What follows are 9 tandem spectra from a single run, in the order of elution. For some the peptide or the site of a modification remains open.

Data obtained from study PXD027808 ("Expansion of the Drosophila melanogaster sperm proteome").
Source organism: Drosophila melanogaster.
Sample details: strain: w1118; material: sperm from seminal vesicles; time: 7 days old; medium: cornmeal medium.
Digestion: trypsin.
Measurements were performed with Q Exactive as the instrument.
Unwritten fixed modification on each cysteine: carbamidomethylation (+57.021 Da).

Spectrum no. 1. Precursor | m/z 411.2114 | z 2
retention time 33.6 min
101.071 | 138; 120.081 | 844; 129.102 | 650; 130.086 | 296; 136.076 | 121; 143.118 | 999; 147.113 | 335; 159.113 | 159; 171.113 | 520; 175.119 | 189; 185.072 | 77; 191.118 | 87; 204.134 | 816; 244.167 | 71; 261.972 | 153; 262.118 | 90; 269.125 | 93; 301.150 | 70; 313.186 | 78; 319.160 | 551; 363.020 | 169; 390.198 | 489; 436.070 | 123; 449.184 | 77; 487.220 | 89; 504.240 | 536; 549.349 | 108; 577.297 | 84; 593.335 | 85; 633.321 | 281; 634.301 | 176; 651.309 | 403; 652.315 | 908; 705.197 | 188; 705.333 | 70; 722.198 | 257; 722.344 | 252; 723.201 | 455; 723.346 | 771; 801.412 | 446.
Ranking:
- VAFNAN(+0.98)GK | very high, 99%
Molecular formula: C36H56N10O12
Precursor error: +0.4 ppm
Matched intensity: 56%
Peak identities:
- a(2), 143.118
- Imm-F, 120.081
- y(2), 204.134
- y(1)-H2O, 129.102
- y(3), 319.160
- y(5), 504.240
- b(2), 171.113
- y(4), 390.198
- y(6), 651.309
- y(1), 147.113
- y(1)-NH3, 130.086
- y(7), 722.344
- internal FN, 262.118
- y(3)-H2O, 301.150

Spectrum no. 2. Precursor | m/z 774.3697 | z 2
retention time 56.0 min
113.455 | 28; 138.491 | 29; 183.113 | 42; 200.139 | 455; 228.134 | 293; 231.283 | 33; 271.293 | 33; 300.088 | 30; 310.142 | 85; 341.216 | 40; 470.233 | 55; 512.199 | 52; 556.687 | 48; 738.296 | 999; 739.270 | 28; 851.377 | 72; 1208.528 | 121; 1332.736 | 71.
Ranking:
- NILNNQLPESDM(+31.99)K | high, 90%
Molecular formula: C63H106N18O25S
Precursor error: -3.1 ppm
Matched intensity: 82%
Peak identities:
- y(6), 738.296
- a(2), 200.139
- b(2), 228.134
- y(2), 310.142
- y(7), 851.377
- internal LNNQ, 470.233
- y(4), 512.199
- b(3), 341.216

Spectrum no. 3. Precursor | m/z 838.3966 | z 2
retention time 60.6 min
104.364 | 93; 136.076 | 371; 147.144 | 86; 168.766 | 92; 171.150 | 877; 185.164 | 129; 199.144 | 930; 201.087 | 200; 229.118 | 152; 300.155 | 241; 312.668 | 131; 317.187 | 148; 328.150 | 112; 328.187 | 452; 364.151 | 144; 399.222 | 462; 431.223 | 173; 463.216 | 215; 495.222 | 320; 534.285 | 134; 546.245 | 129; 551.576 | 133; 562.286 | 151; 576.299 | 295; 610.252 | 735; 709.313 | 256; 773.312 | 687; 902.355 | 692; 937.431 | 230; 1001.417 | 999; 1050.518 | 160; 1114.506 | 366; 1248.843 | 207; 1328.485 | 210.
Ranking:
- VVEAYLVEYN(+0.98)NM(+15.99)SK | high, 95%
Molecular formula: C74H114N16O26S
Precursor error: -1.5 ppm
Matched intensity: 79%
Peak identities:
- y(8), 1001.417
- b(2), 199.144
- a(2), 171.150
- y(5), 610.252
- y(7), 902.355
- y(6), 773.312
- b(4), 399.222
- b(3), 328.187
- Imm-Y, 136.076
- y(9), 1114.506
- y(4), 495.222
- y(6)-CH4SO, 709.313
- internal VEA, 300.155
- internal VEAY, 463.216
- internal EA, 201.087
- y(4)-CH4SO, 431.223
- internal VE, 229.118
- b(5), 562.286
- y(3)-NH3, 364.151

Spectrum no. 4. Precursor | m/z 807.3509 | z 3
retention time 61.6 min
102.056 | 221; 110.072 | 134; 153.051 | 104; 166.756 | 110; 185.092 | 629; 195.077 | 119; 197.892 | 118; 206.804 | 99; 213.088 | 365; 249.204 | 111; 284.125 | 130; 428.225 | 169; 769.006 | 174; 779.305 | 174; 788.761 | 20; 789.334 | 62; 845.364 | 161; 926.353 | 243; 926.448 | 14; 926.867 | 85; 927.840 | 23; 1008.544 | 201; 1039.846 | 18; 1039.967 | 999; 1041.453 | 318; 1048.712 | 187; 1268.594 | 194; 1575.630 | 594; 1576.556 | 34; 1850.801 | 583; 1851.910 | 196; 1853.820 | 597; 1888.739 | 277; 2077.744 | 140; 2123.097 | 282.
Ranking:
- DPEGGIYLGLCRPCECN(+0.98)GHSK | low, 55%
- other | low, 45%
Peak identities:
- y(18)^2, 1039.967
- a(2), 185.092
- y(13), 1575.630
- b(2), 213.088
- Imm-E, 102.056
- y(20)^3, 769.006
- y(4), 428.225
- Imm-H, 110.072
- internal PEG, 284.125
- b(2)-H2O, 195.077

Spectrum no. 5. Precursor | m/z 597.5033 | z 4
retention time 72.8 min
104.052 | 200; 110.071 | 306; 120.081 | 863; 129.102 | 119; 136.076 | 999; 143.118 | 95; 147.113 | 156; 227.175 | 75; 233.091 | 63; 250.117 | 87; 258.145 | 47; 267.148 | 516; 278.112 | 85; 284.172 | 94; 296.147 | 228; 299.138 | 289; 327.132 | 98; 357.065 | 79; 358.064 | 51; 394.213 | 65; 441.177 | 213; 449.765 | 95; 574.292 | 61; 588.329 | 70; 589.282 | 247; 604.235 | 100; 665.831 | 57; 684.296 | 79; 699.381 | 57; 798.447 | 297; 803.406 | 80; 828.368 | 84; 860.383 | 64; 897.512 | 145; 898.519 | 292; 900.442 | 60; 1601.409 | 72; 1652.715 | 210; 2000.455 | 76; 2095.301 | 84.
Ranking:
- YYNYMN(+0.98)GIICHYEM(+15.99)AYHK | moderate, 80%
- other | very low, 20%
Peak identities:
- Imm-Y, 136.076
- y(2)-NH3, 267.148
- Imm-H, 110.071
- a(2), 299.138
- b(3), 441.177
- y(13), 1652.715
- Imm-M, 104.052
- y(1), 147.113
- y(1)-H2O, 129.102
- b(4), 604.235
- b(2), 327.132
- y(2), 284.172
- internal YN-CO, 250.117
- internal YN, 278.112
- y(10)^2, 684.296
- internal II, 227.175

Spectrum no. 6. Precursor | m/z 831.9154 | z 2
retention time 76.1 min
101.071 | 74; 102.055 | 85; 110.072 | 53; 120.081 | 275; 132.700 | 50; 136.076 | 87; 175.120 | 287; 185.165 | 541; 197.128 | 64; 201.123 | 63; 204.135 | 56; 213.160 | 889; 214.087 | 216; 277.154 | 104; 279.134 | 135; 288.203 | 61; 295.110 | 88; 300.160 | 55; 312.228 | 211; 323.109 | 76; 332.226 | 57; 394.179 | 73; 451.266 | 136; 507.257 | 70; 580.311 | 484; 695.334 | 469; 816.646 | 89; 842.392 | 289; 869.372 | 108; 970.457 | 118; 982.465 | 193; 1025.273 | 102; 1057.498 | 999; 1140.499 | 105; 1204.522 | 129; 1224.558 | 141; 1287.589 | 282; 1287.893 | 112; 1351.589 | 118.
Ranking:
- VLVFM(+15.99)SQFN(+0.98)EYIR | very high, 99%
Molecular formula: C77H115N17O22S
Precursor error: +2.4 ppm
Matched intensity: 73%
Peak identities:
- y(8), 1057.498
- b(2), 213.160
- a(2), 185.165
- y(4), 580.311
- y(5), 695.334
- y(6), 842.392
- y(1), 175.120
- Imm-F, 120.081
- b(3), 312.228
- y(3), 451.266
- y(9), 1204.522
- y(7), 970.457
- y(10), 1351.589
- internal YI, 277.154
- internal FM(+15.99), 295.110
- Imm-Y, 136.076
- Imm-E, 102.055
- Imm-Q, 101.071
- internal VFM(+15.99), 394.179
- y(2), 288.203

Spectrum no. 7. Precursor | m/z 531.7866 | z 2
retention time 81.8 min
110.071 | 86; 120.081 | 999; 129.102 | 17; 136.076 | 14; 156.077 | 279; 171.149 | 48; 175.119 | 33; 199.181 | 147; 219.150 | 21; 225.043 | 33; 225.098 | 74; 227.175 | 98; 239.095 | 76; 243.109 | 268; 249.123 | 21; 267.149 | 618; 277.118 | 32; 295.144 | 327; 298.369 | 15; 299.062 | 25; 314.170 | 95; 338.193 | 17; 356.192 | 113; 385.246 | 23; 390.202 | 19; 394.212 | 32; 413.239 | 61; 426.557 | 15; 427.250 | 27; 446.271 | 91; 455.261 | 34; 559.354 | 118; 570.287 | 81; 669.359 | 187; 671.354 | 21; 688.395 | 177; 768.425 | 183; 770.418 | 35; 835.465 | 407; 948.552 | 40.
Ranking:
- FFVVDVLSH | very high, 99%
Molecular formula: C52H75N11O13
Precursor error: +3.8 ppm
Matched intensity: 69%
Peak identities:
- Imm-F, 120.081
- a(2), 267.149
- b(2), 295.144
- y(1), 156.077
- y(2), 243.109
- y(6), 669.359
- y(7), 768.425
- y(3), 356.192
- internal VVD, 314.170
- Imm-H, 110.071
- y(5), 570.287
- y(2)-H2O, 225.098
- internal VVDV, 413.239
- y(4), 455.261
- b(3), 394.212

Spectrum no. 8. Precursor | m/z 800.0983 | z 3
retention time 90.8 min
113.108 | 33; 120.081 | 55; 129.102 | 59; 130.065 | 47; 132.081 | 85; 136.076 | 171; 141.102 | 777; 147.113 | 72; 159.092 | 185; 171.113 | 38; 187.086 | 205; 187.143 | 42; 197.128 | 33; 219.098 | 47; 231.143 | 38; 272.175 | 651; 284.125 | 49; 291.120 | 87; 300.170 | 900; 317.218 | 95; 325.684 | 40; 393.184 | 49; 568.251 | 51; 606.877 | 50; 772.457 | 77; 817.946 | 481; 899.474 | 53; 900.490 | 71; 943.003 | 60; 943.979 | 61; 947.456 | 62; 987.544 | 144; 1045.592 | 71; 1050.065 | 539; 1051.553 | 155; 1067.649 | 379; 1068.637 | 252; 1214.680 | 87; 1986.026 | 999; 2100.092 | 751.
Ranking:
- LWLTSYPADHFPVVVLQN(+0.98)GIK | high, 90%
Molecular formula: C115H172N26O30
Precursor error: -0.1 ppm
Matched intensity: 61%
Peak identities:
- y(18), 1986.026
- b(2), 300.170
- a(2), 272.175
- y(19)^2, 1050.065
- y(15)^2, 817.946
- y(10), 1067.649
- Imm-W, 159.092
- Imm-Y, 136.076
- y(3), 317.218
- y(7), 772.457
- y(1), 147.113
- y(17)^2, 943.003
- y(1)-H2O, 129.102
- Imm-F, 120.081
- y(16)^2, 899.474
- internal PADHF, 568.251
- internal PAD, 284.125
- internal GI, 171.113
- internal PV, 197.128

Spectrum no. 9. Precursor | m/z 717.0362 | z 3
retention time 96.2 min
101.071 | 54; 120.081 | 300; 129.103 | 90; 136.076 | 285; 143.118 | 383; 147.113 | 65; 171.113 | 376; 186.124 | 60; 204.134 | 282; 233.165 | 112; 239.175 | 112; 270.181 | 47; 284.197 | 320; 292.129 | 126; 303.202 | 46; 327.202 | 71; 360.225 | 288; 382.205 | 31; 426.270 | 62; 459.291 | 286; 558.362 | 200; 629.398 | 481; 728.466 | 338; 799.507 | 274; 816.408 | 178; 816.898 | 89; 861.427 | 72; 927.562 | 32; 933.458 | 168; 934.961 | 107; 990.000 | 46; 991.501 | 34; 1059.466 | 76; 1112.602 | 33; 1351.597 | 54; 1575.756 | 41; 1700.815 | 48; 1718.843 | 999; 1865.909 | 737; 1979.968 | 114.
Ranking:
- GLLFSGFEGEYQAVAVVGVGK + a sodium ion in place of a proton (+21.982 Da) (site open) | high, 90%
Peak identities:
- y(17), 1718.843
- y(18), 1865.909
- y(7), 629.398
- a(2), 143.118
- b(2), 171.113
- y(8), 728.466
- b(3), 284.197
- Imm-F, 120.081
- y(4), 360.225
- y(5), 459.291
- Imm-Y, 136.076
- y(2), 204.134
- y(9), 799.507
- y(6), 558.362
- y(16)^2, 816.408
- y(18)^2, 933.458
- internal YQ, 292.129
- y(1)-H2O, 129.103
- b(10), 1059.466
- internal AVVG, 327.202
- y(1), 147.113
- y(2)-H2O, 186.124
- Imm-Q, 101.071
- y(17)-H2O, 1700.815
- internal VAV, 270.181
- y(3), 303.202
- y(19)^2, 990.000
- y(10), 927.562